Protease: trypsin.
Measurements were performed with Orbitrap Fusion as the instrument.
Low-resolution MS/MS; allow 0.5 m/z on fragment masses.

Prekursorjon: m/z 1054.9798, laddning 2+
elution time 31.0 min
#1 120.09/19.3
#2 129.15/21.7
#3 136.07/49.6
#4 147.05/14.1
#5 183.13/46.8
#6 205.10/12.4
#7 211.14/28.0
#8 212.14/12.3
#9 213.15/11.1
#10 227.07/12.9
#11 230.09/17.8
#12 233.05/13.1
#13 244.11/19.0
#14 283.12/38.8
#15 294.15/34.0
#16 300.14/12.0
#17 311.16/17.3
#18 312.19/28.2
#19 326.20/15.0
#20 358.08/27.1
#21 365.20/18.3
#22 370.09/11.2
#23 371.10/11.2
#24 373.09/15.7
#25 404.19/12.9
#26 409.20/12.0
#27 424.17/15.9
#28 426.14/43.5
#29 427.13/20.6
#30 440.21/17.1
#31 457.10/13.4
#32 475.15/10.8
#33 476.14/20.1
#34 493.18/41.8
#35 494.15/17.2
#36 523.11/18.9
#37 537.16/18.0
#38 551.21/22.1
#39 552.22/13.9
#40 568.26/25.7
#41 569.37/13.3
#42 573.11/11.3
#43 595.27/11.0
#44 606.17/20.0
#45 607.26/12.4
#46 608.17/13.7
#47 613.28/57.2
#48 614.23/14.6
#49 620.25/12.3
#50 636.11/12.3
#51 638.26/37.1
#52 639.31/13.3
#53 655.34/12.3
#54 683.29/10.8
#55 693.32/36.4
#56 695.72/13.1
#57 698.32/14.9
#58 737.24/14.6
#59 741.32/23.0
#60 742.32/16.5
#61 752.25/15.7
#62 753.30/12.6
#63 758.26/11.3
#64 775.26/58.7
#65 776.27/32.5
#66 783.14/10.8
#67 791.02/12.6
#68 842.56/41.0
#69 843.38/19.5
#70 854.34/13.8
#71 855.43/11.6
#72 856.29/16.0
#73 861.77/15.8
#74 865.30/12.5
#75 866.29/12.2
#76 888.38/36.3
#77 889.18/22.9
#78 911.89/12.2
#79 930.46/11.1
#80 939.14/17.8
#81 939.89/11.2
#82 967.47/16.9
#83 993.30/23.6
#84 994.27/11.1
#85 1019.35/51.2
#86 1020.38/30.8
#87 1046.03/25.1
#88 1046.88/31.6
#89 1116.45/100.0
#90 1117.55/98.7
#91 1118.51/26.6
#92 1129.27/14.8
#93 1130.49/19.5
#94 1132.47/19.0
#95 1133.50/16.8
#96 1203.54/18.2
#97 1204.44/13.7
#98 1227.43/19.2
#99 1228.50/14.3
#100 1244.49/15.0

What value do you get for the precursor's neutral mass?
2107.945 Da, obtained as 2 × (m/z − 1.00728).

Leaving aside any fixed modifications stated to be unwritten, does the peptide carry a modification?
No modifications to list.

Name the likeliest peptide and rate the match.
1. TMQDEWDALMIHSFTQR, 99%

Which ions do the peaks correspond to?
y6 at 775.26 | y8 at 1019.35 | y5 at 638.26 | y7 at 888.38 | y6 13C at 776.27 | parent-NH3²⁺ at 1046.88 | y8 13C at 1020.38 | parent-H2O²⁺ at 1046.03 | y4 at 551.21 | b4 at 476.14 | imm. F at 120.09 | y9 at 1132.47 | y10 at 1203.54 | y9 13C at 1133.50 | y10 13C at 1204.44 | y5 13C at 639.31 | b2 at 233.05 | y3 at 404.19 | b6 at 791.02 | a2 at 205.10 | y5-H2O at 620.25 | y6-NH3 at 758.26

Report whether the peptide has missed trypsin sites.
None were missed.